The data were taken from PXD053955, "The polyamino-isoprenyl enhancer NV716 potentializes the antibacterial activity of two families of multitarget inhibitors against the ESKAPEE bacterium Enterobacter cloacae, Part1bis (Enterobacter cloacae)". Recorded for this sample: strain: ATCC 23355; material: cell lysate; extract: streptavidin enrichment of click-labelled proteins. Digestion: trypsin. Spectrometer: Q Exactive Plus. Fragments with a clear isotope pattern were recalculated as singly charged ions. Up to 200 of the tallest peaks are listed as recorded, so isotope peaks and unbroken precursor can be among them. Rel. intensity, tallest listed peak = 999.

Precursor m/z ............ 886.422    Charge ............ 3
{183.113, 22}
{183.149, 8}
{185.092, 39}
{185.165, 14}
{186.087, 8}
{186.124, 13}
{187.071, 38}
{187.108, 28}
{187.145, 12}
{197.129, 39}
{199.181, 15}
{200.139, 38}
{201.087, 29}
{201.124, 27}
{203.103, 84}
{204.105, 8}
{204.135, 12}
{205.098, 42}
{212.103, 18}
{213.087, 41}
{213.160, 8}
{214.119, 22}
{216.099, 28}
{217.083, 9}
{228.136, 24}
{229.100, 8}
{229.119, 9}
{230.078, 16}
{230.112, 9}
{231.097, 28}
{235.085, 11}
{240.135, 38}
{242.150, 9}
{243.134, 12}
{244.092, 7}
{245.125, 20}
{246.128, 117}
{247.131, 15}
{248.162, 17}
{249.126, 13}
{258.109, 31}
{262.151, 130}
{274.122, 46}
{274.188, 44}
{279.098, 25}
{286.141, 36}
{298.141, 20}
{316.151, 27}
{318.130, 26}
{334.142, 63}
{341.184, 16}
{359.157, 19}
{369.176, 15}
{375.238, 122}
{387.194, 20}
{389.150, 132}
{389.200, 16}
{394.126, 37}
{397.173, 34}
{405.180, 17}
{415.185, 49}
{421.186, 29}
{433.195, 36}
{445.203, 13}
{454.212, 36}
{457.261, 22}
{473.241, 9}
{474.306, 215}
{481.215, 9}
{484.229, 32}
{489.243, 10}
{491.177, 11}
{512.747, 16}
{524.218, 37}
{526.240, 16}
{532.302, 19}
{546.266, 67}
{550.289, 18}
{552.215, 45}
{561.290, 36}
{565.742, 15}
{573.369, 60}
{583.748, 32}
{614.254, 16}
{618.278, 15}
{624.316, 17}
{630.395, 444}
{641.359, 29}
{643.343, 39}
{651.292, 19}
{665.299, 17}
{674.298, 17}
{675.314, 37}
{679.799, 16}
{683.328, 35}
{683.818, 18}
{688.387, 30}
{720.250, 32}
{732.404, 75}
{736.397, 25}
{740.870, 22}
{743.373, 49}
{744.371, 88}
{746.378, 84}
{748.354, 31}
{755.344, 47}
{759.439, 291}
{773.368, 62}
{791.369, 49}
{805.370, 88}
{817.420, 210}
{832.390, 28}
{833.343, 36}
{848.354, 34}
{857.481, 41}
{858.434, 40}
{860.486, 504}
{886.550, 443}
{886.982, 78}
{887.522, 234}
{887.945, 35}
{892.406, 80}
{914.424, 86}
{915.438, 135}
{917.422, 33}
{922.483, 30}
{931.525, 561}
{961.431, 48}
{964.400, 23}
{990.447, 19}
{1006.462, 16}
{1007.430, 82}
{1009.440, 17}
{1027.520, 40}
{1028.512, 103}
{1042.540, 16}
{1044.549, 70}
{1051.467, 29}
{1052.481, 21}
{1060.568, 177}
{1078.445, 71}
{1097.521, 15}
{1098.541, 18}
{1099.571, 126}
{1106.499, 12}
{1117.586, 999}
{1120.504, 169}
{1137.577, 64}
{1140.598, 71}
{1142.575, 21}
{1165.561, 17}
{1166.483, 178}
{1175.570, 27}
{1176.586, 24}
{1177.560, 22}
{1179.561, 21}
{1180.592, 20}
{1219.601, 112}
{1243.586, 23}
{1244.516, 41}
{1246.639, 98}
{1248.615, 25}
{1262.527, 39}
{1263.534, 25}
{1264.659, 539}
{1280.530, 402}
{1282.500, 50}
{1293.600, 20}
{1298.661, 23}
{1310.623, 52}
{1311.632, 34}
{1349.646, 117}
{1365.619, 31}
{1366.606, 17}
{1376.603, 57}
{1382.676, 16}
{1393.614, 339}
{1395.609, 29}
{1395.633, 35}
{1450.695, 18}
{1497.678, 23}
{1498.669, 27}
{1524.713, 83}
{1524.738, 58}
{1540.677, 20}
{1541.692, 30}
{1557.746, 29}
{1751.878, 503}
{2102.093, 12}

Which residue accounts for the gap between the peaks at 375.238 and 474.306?
The difference is 99.068, which corresponds to valine (V), residue mass 99.068.

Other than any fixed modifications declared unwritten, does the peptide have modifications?
None to report.

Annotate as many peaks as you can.
| m/z | ion |
|---|---|
| 262.151 | y2 +SR |
| 375.238 | y3 +I |
| 474.306 | y4 +V |
| 573.369 | y5 +V |
| 630.395 | y6 +G |
| 759.439 | y7 +E |
| 860.486 | y8 +T |
| 931.525 | y9 +A |
| 1060.568 | y10 +E |
| 1117.586 | y11 +G |
| 1264.659 | y12 +F |
| 1177.560 | y21²⁺ |
| 203.103 | b2 +TT |
| 433.195 | b4 +TE |
| 561.290 | b5 +K |
| 773.368 | b7 +PD |
| 1051.467 | b9 +YD |
| 526.240 | b9²⁺ |
| 1166.483 | b10 +D |
| 583.748 | b10²⁺ |
| 1280.530 | b11 +N |
| 1393.614 | b12 +L |
| 1540.677 | b13 +F |
| 245.125 | y2-NH3 |
| 457.261 | y9-H2O²⁺ |
| 1099.571 | y11-H2O |
| 550.289 | y11-H2O²⁺ |
| 1246.639 | y12-H2O |
| 624.316 | y12-NH3²⁺ |
| 185.092 | b2-H2O |
| 286.141 | b3-H2O |
| 415.185 | b4-H2O |
| 1262.527 | b11-H2O |
| 1376.603 | b12-NH3 |
| 1365.619 | a12 |
| 183.113 | int IS-H2O |
| 185.165 | int VI-CO |
| 187.071 | int GE |
| 200.139 | int NL-CO |
| 201.087 | int EA |
| 201.124 | int IS |
| 205.098 | int FG |
| 213.087 | int PD |
| 213.160 | int VI |
| 228.136 | int NL |
| 230.078 | int DN |
| 231.097 | int TE |
| 258.109 | int GEA |
| 279.098 | int DY |
| 334.142 | int FGE |
| 341.184 | int KPD |
| 359.157 | int GEAT |
| 394.126 | int DYD |
| 405.180 | int FGEA |
| 491.177 | int PDYD |
| 720.250 | int PDYDDN |
| 204.105 | b2 13C |
| 1263.534 | b11-H2O 13C |
| 1541.692 | b13 13C |

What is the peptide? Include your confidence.
TTTEKPDYDDNLFGEATEGVVISR (0.99)

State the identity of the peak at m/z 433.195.
What appears at m/z 433.195 is b4, namely the first 4 residues (TTTE), charge 1+.

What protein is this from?
Small ribosomal subunit biogenesis GTPase RsgA (rsgA, A0ABD0BJY1), residues 24 to 47.

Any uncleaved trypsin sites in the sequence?
None.